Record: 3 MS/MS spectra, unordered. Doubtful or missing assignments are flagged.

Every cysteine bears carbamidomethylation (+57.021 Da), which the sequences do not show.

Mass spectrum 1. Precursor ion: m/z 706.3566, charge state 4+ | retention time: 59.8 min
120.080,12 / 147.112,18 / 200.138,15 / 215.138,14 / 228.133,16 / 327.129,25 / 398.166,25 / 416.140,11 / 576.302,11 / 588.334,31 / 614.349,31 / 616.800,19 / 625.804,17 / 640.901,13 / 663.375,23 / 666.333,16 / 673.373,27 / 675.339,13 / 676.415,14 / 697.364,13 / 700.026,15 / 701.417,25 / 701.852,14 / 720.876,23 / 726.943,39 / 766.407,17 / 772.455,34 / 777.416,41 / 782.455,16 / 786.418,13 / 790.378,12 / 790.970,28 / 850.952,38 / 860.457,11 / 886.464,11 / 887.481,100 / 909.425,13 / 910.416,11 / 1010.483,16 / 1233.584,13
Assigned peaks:
y1 147.112
y5 588.334
y6 701.417
y7 772.455
y8 887.481
b2 228.133
b12²⁺ 625.804
b13²⁺ 675.339
b12-NH3 1233.584
b12-H2O²⁺ 616.800
b13-H2O²⁺ 666.333
b18-H2O²⁺ 909.425
a2 200.138
precursor-NH3⁴⁺ 701.852
int. QGDD 416.140
Assignment: QVIDN[+0.9840]AAAHLSEVAQGDDVDAIEQAIK via the M+1 peak [medium]; or QVIDNAAAHLSEVAQGDDVDAIEQAIK via the M+2 peak [very low]
Either deamidation, or the instrument picked a heavier isotope.

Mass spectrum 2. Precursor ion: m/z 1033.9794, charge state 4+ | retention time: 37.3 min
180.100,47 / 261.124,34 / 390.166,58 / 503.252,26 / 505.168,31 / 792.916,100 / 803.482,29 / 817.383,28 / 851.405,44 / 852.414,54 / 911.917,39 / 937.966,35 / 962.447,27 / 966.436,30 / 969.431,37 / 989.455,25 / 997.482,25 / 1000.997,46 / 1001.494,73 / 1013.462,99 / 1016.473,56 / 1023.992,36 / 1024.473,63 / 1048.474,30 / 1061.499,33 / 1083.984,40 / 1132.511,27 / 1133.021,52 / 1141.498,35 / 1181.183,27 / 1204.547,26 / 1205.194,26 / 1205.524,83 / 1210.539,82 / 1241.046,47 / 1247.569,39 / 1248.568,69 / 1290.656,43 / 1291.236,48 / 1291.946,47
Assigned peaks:
y7 851.405
y8 966.436
y16²⁺ 911.917
y17²⁺ 969.431
y19²⁺ 1048.474
y20²⁺ 1083.984
y21²⁺ 1141.498
y23²⁺ 1205.524
y24²⁺ 1241.046
y34³⁺ 1210.539
y36³⁺ 1291.236
b2 261.124
b3 390.166
b4 503.252
b14-H2O²⁺ 817.383
y7 iso1 852.414
Assignment: LM[+15.9949]EIAQQQHAQQQTAGADASAN[+0.9840]NAKDDDVVDAEFEEVK via the M+1 peak [medium]

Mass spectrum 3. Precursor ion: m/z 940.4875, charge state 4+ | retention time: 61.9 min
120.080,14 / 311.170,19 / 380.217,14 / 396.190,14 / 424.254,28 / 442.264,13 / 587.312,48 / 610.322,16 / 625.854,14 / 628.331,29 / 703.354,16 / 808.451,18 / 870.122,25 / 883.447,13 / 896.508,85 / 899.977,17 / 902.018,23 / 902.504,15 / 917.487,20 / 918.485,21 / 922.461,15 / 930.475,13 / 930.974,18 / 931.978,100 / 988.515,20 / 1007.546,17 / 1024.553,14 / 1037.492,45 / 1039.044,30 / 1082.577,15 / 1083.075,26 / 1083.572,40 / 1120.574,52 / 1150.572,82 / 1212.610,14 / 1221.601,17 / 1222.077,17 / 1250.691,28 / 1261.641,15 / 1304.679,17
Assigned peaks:
y16²⁺ 883.447
y17²⁺ 931.978
y18²⁺ 988.515
y19²⁺ 1039.044
y20²⁺ 1120.574
y24²⁺ 1304.679
y24³⁺ 870.122
b9 922.461
b10 1037.492
b11 1150.572
b14²⁺ 703.354
y17-CH4SO²⁺ 899.977
Assignment: GEATAHLIEDIPTGIYTIPEISSVGKTEQQLTAM[+15.9949]K via the M+1 peak [fairly high]

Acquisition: The peptides come from proteins digested with trypsin. Mass spectrometer LTQ Orbitrap Elite, fragmentation HCD.